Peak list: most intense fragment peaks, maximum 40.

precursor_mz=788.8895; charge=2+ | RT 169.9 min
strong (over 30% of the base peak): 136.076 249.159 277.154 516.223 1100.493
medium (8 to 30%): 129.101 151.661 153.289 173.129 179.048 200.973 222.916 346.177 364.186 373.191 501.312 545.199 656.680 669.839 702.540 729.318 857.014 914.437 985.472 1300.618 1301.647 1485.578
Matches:
1) LYSLDAGDIIHSLC(+57.02): 0.99
Modified residues: carbamidomethylation on C14 | Molecular formula: C69H109N17O23S | Calculated mass: 1575.7603 Da | Precursor error: +2.6 ppm | Intensity explained: 64% | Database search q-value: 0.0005 | Precursor neutral mass: 1575.764 Da | Cleavage: one end was not made by the enzyme | Residues the ladder does not order: L1-Y2, G7-I10, H11-L13
Explained peaks: {"imm Y": 136.08, "y1": 179.05, "a2": 249.16, "b2": 277.15, "b3-H2O": 346.18, "b3": 364.19, "y4": 516.22, "y8": 914.44, "y9": 985.47, "y10": 1100.49, "y12": 1300.62}

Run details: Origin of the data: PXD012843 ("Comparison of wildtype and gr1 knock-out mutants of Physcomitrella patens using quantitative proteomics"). Sample organism: Physcomitrium patens. Sample conditions: material: protonema; treatment: high light; time: 1 h; mixed genotypes: wild type background (plastid roGFP2 sensor line) and gr1 knockout. Digest: trypsin. Recorded with HCD fragmentation (instrument: Q Exactive).